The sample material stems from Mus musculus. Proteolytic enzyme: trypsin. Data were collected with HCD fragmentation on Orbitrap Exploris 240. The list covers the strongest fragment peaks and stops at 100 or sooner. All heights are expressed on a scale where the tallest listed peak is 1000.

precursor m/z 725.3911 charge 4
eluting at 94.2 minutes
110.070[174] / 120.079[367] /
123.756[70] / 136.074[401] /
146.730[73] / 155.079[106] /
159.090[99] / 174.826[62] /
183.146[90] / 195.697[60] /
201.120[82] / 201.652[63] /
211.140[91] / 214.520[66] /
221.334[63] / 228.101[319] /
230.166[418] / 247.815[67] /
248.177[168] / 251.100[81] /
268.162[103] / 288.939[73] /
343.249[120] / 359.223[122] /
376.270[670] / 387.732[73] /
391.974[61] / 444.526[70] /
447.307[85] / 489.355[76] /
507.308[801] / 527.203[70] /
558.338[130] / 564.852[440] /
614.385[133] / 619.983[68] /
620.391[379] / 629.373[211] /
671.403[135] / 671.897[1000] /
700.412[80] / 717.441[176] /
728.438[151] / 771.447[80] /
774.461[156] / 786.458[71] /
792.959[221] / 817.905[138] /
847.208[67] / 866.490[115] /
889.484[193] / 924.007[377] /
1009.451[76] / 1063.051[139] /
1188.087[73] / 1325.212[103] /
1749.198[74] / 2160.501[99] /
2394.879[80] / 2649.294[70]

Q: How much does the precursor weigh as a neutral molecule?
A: Evaluating 4 × (m/z − 1.00728) gives 2897.535 Da.

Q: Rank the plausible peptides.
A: (+229.16)-ISQAAAK(+229.16)VDIEFDYDGPLMK(+229.16)
Chance of being right: 99%
Alternative assignments: none found

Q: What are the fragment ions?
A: Imm-F 120.079; Imm-Y 136.074; internal-GP 155.079; internal-PL-CO 183.146; internal-PL 211.140; tag ion 230.166; internal-GPL 268.162; b1 343.249; y4(2+) 359.223; y1 376.270; y5(2+) 387.732; y2 507.308; b3 558.338; b7(2+) 564.852; b8(2+) 614.385; y3 620.391; b4 629.373; b9(2+) 671.897; b5 700.412; y4 717.441; b10(2+) 728.438; b6 771.447; y5 774.461; b11(2+) 792.959; b12(2+) 866.490; y6 889.484; b13(2+) 924.007; b15(2+) 1063.051

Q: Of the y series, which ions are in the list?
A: y1, y2, y3, y4, y5 and y6.

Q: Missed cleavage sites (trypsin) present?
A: The count is 1, after K7.

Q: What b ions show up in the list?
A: b1, b3, b4, b5, b6, b7, b8, b9, b10, b11, b12, b13 and b15.